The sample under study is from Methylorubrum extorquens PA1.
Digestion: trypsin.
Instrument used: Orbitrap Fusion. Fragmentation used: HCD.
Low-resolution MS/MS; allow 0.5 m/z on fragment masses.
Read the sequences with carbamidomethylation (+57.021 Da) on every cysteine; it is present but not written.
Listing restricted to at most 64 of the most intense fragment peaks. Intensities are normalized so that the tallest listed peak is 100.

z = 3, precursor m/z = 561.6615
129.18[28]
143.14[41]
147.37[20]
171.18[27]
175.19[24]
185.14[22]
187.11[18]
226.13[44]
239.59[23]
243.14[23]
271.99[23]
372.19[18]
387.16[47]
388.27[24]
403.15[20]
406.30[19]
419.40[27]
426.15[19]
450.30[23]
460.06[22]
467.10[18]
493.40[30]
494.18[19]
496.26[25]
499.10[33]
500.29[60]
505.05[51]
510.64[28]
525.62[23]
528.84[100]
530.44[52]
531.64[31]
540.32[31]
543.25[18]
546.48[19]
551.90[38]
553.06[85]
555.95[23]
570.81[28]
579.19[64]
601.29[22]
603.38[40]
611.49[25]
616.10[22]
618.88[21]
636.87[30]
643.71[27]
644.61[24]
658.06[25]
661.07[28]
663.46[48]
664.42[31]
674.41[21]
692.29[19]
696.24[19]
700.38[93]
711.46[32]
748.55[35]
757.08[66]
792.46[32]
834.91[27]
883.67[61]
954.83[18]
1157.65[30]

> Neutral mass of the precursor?
1681.963 Da. Working: subtract the proton mass 1.00728 from the m/z, then multiply by 3.

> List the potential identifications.
VALNKGSNVHYLLVR - very high, 99%

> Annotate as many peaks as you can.
175.19 = y1; 387.16 = y3; 500.29 = y4; 663.46 = y5; 450.30 = y7^2+; 1157.65 = y10; 579.19 = y10^2+; 643.71 = y11^2+; 700.38 = y12^2+; 757.08 = y13^2+; 505.05 = y13^3+; 792.46 = y14^2+; 528.84 = y14^3+; 171.18 = b2; 883.67 = b9; 510.64 = b10^2+; 143.14 = a2; 555.95 = parent-H2O^3+

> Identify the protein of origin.
Putative aliphatic sulfonates-binding protein (TK0001_2295, A0A2N9ANF3), residues 144 to 158.